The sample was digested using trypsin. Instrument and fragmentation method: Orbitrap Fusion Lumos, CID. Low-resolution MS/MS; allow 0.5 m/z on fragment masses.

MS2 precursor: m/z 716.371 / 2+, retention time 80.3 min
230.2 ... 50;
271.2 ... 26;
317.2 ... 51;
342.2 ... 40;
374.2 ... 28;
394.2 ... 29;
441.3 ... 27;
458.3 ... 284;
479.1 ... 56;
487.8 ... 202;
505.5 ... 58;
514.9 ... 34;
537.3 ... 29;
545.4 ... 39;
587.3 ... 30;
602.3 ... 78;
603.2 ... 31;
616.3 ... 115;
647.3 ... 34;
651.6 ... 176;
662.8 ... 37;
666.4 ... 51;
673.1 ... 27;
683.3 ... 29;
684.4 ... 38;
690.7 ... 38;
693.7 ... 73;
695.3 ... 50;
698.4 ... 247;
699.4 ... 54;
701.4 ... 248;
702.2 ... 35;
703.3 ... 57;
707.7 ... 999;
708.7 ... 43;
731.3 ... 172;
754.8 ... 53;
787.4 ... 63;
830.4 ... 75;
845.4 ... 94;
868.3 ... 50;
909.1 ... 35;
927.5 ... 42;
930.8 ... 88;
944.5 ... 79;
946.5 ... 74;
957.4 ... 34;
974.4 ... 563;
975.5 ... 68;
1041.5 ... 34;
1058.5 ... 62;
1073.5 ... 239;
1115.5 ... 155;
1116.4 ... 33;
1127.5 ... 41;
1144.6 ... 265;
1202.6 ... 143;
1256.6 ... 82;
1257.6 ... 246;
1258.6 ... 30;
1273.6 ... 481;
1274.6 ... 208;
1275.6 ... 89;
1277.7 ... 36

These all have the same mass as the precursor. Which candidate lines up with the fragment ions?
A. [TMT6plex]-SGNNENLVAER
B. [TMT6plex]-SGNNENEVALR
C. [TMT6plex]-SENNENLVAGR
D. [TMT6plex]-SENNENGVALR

The answer is B. The b and y ions that match come to 13 for A, 17 for B, 4 for C and 8 for D.

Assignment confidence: 0.99
Fragment annotation: 271.2 y2-NH3, 317.2 b1, 374.2 b2, 441.3 y4-NH3, 458.3 y4, 587.3 y5, 602.3 b4, 603.2 b4 M+1, 684.4 y6-NH3, 701.4 y6, 707.7 parent-H2O^2, 731.3 b5, 830.4 y7, 845.4 b6, 927.5 y8-NH3, 944.5 y8, 957.4 b7-NH3, 974.4 b7, 975.5 b7 M+1, 1041.5 y9-NH3, 1058.5 y9, 1073.5 b8, 1115.5 y10, 1116.4 y10 M+1, 1127.5 b9-NH3, 1144.6 b9, 1257.6 b10, 1258.6 b10 M+1